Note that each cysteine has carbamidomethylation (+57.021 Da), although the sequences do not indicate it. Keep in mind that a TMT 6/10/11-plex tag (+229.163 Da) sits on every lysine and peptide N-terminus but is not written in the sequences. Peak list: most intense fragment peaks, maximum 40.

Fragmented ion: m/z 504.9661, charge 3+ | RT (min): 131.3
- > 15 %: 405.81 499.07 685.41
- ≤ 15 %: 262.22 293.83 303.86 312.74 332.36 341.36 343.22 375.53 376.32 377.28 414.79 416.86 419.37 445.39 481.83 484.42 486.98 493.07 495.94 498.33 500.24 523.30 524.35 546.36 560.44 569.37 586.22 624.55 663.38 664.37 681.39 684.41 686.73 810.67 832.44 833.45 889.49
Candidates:
1. LDQVFGTFK, 0.99
Modified residues: only the fixed ones
Monoisotopic mass: 1511.8754 Da
Explained intensity: 84%
From protein: 60S ribosomal protein L4-B (PAPYR_3199, A0ABQ8UQ40)
Measured neutral mass: 1511.876 Da
Matched peaks:
312.74  y3 2+
332.36  y4-H2O 2+
341.36  y4 2+
376.32  y1
377.28  y1 isotope
405.81  y5-H2O 2+
414.79  y5 2+
416.86  b5 2+
445.39  b6 2+
495.94  b7 2+
499.07  p-H2O 3+
523.30  y2
524.35  y2 isotope
560.44  b8-H2O 2+
586.22  b3
663.38  y4-H2O
664.37  y4-H2O isotope
681.39  y4
685.41  b4
832.44  b5
833.45  b5 isotope
889.49  b6

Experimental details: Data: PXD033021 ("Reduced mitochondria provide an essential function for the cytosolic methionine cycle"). The sample is from Paratrimastix pyriformis. The proteins underwent trypsin digestion. Fragmentation by CID; spectra measured on Orbitrap Fusion. Fragment m/z values are accurate only to about 0.5.